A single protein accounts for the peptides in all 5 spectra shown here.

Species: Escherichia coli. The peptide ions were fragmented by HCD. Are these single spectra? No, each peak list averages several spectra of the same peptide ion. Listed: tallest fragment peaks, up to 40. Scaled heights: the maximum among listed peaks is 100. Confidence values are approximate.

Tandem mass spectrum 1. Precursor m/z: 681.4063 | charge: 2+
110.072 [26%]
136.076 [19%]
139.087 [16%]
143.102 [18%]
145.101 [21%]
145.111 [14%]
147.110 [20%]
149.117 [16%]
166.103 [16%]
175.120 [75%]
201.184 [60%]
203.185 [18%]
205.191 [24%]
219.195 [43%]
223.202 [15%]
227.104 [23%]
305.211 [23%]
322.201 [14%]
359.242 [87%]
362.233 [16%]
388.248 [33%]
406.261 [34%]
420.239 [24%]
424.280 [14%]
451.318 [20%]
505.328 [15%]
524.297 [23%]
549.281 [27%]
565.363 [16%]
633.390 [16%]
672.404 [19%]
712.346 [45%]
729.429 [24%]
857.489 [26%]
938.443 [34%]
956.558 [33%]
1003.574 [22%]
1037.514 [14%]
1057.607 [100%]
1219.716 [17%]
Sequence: (itraq8)-TVQAALDIAR - firm
Fragment ions:
359.242 y3
175.120 y1
406.261 b1
956.558 y9
857.489 y8
420.239 y8-H2O²⁺
729.429 y7
305.211 intact tag
1003.574 b7
672.404 precursor-H2O²⁺
633.390 b3
505.328 b2

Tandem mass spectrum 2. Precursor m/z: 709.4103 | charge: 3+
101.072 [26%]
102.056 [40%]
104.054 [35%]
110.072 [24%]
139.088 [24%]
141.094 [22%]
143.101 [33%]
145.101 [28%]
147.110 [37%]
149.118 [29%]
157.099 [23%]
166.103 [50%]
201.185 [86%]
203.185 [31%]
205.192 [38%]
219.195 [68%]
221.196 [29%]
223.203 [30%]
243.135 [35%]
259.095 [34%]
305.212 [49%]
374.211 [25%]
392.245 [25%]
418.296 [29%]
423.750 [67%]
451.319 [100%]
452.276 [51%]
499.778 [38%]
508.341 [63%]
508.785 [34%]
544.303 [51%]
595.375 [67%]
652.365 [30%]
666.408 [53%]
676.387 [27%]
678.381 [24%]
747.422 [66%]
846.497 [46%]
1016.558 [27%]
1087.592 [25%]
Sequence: (itraq8)-LEEAVSTALELASGK(itraq8) - firm
Fragment ions:
451.319 y1
595.375 y3
747.422 b4
508.341 y2
666.408 y4
305.212 intact tag
846.497 b5
102.056 imm(E)
418.296 b1
676.387 b3
1016.558 b7-H2O
1087.592 b8-H2O

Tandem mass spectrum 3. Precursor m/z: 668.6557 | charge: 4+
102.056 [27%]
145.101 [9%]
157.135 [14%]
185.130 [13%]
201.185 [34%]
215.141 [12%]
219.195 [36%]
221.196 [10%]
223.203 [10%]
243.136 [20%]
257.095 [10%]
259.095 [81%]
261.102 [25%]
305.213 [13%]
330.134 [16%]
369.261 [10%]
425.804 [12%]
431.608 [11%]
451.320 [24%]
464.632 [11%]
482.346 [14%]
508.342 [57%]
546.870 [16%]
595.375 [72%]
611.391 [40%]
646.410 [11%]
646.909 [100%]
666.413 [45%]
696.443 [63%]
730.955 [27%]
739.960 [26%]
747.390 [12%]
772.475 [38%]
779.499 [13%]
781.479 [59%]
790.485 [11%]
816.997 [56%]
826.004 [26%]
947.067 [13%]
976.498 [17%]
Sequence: (itraq8)-K(itraq8)ILEEAVSTALELASGK(itraq8) - firm
Fragment ions:
646.909 b6²⁺
259.095 internal EE
595.375 y3
696.443 b7²⁺
781.479 b9-H2O²⁺
508.342 y2
816.997 b10-H2O²⁺
666.413 y4
611.391 b5²⁺
102.056 imm(E)
730.955 b8-H2O²⁺
739.960 b8²⁺
826.004 b10²⁺
451.320 y1
243.136 internal LE
546.870 b4²⁺
330.134 internal EEA
482.346 b3²⁺
157.135 internal AL-CO
947.067 b12²⁺
185.130 internal AL
779.499 y5
305.213 intact tag
425.804 b2²⁺
215.141 internal LE-CO
790.485 b9²⁺
369.261 b1²⁺

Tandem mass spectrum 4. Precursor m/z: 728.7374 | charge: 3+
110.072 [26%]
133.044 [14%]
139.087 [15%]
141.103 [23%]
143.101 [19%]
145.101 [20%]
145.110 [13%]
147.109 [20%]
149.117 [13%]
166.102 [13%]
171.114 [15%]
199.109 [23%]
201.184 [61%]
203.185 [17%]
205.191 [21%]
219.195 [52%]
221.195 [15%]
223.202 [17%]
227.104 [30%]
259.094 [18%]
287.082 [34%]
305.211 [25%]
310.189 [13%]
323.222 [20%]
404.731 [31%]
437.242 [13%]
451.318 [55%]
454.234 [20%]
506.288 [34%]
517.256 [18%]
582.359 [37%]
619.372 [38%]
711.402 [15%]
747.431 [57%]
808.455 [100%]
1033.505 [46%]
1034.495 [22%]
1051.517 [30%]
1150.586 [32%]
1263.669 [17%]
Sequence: (itraq8)-SNIQC(cam)GSVLLPEMK(itraq8) - firm
Fragment ions:
808.455 y4
747.431 b4
451.318 y1
1033.505 b7-H2O
619.372 b3
582.359 y2
506.288 b2
1150.586 b8
404.731 y4²⁺
227.104 internal PE
1051.517 b7
305.211 intact tag
199.109 internal PE-CO
1034.495 b7-NH3
1263.669 b9
711.402 y3
133.044 imm(C(cam))

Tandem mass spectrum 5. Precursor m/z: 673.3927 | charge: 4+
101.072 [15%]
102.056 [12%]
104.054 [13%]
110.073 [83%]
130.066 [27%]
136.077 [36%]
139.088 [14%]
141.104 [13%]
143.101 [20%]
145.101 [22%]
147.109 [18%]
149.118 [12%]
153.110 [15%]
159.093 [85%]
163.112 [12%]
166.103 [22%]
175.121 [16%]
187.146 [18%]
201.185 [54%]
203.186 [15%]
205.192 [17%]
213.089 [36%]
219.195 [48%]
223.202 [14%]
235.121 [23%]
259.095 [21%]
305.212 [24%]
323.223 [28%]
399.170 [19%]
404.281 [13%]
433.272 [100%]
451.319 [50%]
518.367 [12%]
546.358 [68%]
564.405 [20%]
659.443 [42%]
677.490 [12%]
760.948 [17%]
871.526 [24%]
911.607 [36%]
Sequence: (itraq8)-QILPDWLTIEEHPHLLK(itraq8) - firm
Fragment ions:
433.272 b1
159.093 imm(W)
110.073 imm(H)
546.358 b2
451.319 y1
659.443 b3
911.607 y5
213.089 internal PD
871.526 b5
305.212 intact tag
235.121 internal HP
259.095 internal EE
564.405 y2
399.170 internal PDW
760.948 y10²⁺
101.072 imm(Q)
518.367 a2
102.056 imm(E)
677.490 y3

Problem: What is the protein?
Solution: Metalloprotease PmbA (pmbA, P0AFK0).

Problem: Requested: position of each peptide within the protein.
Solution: KILEEAVSTALELASGK (16-32), LEEAVSTALELASGK (18-32), TVQAALDIAR (92-101), QILPDWLTIEEHPHLLK (283-299), SNIQCGSVLLPEMK (433-446).

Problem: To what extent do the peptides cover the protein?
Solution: Of the 450 residues in the protein, the peptides cover 58, or 13%.